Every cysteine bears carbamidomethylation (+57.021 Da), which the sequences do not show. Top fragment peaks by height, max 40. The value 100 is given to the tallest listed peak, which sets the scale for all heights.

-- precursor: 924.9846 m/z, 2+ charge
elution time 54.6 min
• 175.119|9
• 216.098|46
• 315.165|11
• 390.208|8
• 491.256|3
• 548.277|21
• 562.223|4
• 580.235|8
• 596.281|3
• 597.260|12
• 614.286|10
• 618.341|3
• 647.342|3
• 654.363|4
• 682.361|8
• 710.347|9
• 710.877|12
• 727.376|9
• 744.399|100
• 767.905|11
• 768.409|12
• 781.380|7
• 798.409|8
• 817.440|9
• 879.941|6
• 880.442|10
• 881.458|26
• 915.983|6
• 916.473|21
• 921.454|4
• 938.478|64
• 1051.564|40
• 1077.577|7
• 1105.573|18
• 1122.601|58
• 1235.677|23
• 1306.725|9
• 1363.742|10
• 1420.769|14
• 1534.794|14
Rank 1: TNVNGGAIALGHPVGTSGAR
Certainty: high
Other contenders: nothing close
Modified residues: none
Elemental formula: C77H129N27O26
Precursor error: -3.0 ppm
Matched intensity: 92%
Bond coverage: 16 of 19
Source protein: Uncharacterized protein (NEMVEDRAFT_v1g188937, A7SEN0)
Location: 341-360
Protein's organism: Nematostella vectensis
Interpreted peaks: 175.119 (y1), 216.098 (b2), 315.165 (b3), 390.208 (y4), 491.256 (y5), 548.277 (y6), 596.281 (b7-H2O), 597.260 (b7-NH3), 614.286 (b7), 618.341 (y13^2+), 647.342 (y7), 710.347 (b8-NH3), 727.376 (b8), 744.399 (y8), 767.905 (y17^2+), 768.409 (y17^2+ isotope), 781.380 (b9-NH3), 798.409 (b9), 817.440 (y18^2+), 881.458 (y9), 915.983 (precursor-H2O^2+), 916.473 (precursor-NH3^2+), 921.454 (y10-NH3), 938.478 (y10), 1051.564 (y11), 1077.577 (a12), 1105.573 (b12), 1122.601 (y12), 1235.677 (y13), 1306.725 (y14), 1363.742 (y15), 1420.769 (y16), 1534.794 (y17)

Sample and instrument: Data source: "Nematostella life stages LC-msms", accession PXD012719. Species sampled: Nematostella vectensis. Cleaved with trypsin. The measurements used Q Exactive as the mass spectrometer and HCD for fragmentation.